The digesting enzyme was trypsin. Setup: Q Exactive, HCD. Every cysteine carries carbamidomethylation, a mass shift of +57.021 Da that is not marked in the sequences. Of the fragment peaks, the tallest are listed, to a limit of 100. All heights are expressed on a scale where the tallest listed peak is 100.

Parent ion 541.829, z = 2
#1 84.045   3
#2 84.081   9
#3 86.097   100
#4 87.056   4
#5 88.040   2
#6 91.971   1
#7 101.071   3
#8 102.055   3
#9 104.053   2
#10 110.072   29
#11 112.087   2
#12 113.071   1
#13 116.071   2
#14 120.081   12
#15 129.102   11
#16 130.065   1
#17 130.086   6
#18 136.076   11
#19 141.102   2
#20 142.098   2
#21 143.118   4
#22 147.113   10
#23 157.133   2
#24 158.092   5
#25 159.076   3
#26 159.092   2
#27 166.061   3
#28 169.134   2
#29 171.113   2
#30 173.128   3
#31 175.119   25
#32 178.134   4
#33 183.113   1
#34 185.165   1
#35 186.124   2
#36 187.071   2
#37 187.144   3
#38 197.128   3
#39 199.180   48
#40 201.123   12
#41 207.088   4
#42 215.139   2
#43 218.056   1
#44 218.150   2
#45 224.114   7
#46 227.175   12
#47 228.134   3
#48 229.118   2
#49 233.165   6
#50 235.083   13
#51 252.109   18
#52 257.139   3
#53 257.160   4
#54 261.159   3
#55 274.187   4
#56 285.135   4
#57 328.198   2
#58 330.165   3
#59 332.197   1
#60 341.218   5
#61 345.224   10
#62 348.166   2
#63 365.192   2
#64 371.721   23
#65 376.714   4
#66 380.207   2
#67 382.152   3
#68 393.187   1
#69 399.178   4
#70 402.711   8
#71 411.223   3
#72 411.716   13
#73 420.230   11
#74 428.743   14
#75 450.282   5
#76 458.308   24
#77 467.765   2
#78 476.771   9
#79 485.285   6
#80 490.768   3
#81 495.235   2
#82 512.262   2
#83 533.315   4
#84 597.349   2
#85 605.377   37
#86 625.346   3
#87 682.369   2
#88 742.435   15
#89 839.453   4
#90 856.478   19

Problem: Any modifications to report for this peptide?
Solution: No reportable modification.

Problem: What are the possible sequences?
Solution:
- LINHFIAVR [99%]

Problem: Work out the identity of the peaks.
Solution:
mz,ion
86.10,imm(L/I)
87.06,imm(N)
110.07,imm(H)
112.09,imm(R-NH3)
120.08,imm(F)
143.12,int(AV-CO)
158.09,y1-NH3
171.11,int(AV)
175.12,y1
199.18,a2
224.11,int(NH-CO)
227.18,b2
228.13,int(IN)
233.17,int(FI-CO)
252.11,int(NH)
257.14,int(HF-CO)
257.16,y2-NH3
261.16,int(FI)
274.19,y2
285.14,int(HF)
328.20,y3-NH3
332.20,int(FIA)
341.22,b3
345.22,y3
365.19,int(INH)
371.72,y6²⁺
399.18,int(NHF)
420.23,y7-NH3²⁺
428.74,y7²⁺
458.31,y4
476.77,y8-NH3²⁺
485.29,y8²⁺
512.26,int(INHF)
533.32,parent-NH3²⁺
597.35,a5
605.38,y5
625.35,b5
742.44,y6
839.45,y7-NH3
856.48,y7

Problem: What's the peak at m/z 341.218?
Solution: The ion observed at m/z 341.218 is b3. It represents the first 3 residues (LIN), charge 1+.

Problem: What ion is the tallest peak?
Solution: The peak at m/z 86.097 belongs to imm(L/I), i.e. the immonium ion of leucine or isoleucine.

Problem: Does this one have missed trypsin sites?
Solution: Missed sites: 0.

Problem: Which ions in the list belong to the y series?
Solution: y1, y2, y3, y4, y5, y6, y7 and y8.